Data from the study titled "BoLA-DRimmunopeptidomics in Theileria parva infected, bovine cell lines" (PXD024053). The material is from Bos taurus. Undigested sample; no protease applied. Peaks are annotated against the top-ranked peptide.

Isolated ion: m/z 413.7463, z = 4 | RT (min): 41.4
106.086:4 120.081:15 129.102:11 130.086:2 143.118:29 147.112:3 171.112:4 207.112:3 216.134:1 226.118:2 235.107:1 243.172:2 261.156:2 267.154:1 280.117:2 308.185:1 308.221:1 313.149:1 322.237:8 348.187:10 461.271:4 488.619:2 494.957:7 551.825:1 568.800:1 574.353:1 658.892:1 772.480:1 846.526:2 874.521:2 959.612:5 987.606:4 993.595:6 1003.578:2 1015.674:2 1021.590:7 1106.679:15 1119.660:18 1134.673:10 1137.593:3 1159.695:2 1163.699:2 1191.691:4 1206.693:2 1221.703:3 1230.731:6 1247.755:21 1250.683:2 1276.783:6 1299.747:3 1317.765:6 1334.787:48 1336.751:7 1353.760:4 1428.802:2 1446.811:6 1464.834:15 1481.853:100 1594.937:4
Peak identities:
| m/z | ion |
|---|---|
| 120.081 | immonium F |
| 129.102 | y1-H2O |
| 130.086 | y1-NH3 |
| 143.118 | a2 |
| 147.112 | y1 |
| 171.112 | b2 |
| 207.112 | FS-CO internal |
| 216.134 | SK internal |
| 235.107 | FS internal |
| 261.156 | y2 |
| 267.154 | b5++ |
| 348.187 | y3 |
| 461.271 | y4 |
| 551.825 | y9-NH3++ |
| 574.353 | y5 |
| 658.892 | y11-H2O++ |
| 1119.660 | y9 |
| 1163.699 | a10 |
| 1191.691 | b10 |
| 1230.731 | y10-NH3 |
| 1247.755 | y10 |
| 1317.765 | y11-NH3 |
| 1334.787 | y11 |
| 1464.834 | y12-NH3 |
| 1481.853 | y12 |
| 1594.937 | y13 |
Candidates:
1) GLFSKFRKNLISNK 0.99
Modifications: none
Precursor mass error: -0.5 ppm
Species: Bos taurus
Stretches of unproven order: F6-N9